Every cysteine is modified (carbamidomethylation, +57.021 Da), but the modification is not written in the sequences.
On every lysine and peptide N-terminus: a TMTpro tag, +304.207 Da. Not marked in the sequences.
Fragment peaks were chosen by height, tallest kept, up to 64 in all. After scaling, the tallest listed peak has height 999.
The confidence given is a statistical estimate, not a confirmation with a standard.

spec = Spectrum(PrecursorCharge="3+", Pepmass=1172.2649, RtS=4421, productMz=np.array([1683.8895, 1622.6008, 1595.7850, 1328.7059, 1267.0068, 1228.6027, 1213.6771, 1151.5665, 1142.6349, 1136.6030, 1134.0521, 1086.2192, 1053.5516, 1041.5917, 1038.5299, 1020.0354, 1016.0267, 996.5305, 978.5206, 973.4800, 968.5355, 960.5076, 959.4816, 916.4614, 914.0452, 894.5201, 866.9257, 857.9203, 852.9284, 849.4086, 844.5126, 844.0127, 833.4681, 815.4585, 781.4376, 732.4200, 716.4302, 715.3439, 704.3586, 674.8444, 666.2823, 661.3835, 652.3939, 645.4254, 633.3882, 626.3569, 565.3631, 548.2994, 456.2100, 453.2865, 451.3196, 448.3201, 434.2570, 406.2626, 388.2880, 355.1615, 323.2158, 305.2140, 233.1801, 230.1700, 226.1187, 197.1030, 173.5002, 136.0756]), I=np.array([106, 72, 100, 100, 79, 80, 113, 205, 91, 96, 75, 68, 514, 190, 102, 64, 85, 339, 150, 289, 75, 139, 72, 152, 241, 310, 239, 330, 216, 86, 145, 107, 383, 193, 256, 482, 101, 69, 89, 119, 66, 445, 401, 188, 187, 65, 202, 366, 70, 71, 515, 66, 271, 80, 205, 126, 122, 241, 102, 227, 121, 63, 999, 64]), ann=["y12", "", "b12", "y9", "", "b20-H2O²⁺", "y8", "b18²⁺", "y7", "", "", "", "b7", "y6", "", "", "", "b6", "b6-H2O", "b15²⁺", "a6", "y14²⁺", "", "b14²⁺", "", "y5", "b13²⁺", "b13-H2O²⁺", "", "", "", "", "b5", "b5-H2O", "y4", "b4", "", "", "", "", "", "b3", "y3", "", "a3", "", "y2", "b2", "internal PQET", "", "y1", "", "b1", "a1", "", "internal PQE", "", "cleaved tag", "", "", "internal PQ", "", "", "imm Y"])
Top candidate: ENIATYGPQETSHVNLQDATFLESNK 99%
Mods: only the fixed ones | Calculated mass: 3513.7873 Da | Intensity explained: 66% | From protein: Hephaestin (Heph, Q920H8) | Residues: 937-962 | Protein's organism: Rattus norvegicus | Neutral mass: 3513.773 Da | Residues whose order the peaks leave open: P8-S12, L16-Q17

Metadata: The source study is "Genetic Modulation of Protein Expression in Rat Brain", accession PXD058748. This one is from Rattus norvegicus. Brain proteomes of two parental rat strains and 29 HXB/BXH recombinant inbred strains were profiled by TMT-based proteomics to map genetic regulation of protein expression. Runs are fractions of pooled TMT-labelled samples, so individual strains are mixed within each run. Conditions of this sample: material: whole brain. The peptides result from digestion with trypsin. Data were collected with HCD fragmentation on Orbitrap Fusion.